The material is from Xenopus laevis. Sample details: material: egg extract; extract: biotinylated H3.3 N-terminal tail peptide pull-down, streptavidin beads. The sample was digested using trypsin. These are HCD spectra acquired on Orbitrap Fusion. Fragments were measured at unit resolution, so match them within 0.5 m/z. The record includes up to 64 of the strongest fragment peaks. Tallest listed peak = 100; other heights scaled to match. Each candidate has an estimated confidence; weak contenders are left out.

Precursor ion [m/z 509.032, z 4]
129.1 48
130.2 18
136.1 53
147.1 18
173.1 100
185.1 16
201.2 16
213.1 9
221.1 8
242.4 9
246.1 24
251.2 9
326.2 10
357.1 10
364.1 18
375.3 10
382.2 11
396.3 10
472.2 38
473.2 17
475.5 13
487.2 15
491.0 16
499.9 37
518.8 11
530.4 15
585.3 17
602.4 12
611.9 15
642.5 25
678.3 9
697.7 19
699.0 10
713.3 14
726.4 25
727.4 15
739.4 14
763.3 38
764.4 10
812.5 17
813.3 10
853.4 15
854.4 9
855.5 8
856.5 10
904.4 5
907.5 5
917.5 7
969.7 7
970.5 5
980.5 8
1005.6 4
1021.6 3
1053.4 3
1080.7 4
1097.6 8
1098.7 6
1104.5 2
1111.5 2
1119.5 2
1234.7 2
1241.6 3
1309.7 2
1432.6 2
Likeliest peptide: SLEDHPLFNPAVKIPEVK
Confidence in the match: 0.99
Modified residues: none | Elemental formula: C94H149N23O27 | Calculated mass: 2032.0993 Da | Matched intensity: 43% | Bonds covered: 13 of 17 | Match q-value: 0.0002 | Protein: ATP-dependent RNA helicase dhx29 (dhx29, A3KMI0) | Protein positions: 301-318 | Taxon: Xenopus laevis | Order not fixed by the main ion series: S1-L2, E3-D4, F8-N9, P10-A11
Ion assignments: 147.1 = y(1); 246.1 = y(2); 375.3 = y(3); 472.2 = y(4); 585.3 = y(5); 713.3 = y(6); 812.5 = y(7); 980.5 = y(9); 491.0 = y(9)(2+); 1241.6 = y(11); 678.3 = y(12)(2+); 726.4 = y(13)(2+); 530.4 = y(14)(3+); 201.2 = b(2); 1053.4 = b(9); 129.1 = y(1)-18; 602.4 = b(11)-18(2+); 173.1 = a(2); 813.3 = y(7)+i